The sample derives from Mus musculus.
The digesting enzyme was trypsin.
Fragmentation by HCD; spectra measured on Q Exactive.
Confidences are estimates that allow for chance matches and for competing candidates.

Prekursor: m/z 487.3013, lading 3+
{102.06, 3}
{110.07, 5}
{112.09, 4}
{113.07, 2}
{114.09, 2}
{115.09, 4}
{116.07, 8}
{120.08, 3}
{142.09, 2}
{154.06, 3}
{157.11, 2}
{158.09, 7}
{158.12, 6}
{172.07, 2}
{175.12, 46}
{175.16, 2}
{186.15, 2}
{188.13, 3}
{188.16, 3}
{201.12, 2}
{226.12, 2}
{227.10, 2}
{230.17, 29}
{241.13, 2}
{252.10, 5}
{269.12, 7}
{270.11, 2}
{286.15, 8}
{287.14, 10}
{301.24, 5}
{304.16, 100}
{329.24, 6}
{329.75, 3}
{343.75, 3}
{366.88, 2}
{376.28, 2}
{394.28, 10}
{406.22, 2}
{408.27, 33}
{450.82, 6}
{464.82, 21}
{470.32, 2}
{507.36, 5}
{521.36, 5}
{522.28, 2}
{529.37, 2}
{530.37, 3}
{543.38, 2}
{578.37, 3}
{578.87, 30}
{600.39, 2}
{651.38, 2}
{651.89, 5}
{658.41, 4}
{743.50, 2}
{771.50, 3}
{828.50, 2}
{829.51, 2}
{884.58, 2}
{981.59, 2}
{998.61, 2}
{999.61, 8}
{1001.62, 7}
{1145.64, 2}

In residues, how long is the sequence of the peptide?
It contains 8 residues.

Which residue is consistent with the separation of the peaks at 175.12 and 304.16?
The gap amounts to 129.04; the matching residue is glutamate (E) at residue mass 129.04.

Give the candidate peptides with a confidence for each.
[+229.1629]-VK[+229.1629]EIIDER
Confidence: 0.99
Next best: nothing close

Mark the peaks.
175.12: y1, 304.16: y2, 329.24: b1, 343.75: b2^2, 408.27: b3^2, 464.82: b4^2, 521.36: b5^2, 578.87: b6^2, 157.11: y1-18, 158.09: y1-17, 286.15: y2-18, 287.14: y2-17, 301.24: a1, 600.39: internal-K[+229.1629]EI, 102.06: imm E, 112.09: imm R-17, 230.17: cleaved tag

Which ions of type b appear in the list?
b1, b2, b3, b4, b5 and b6.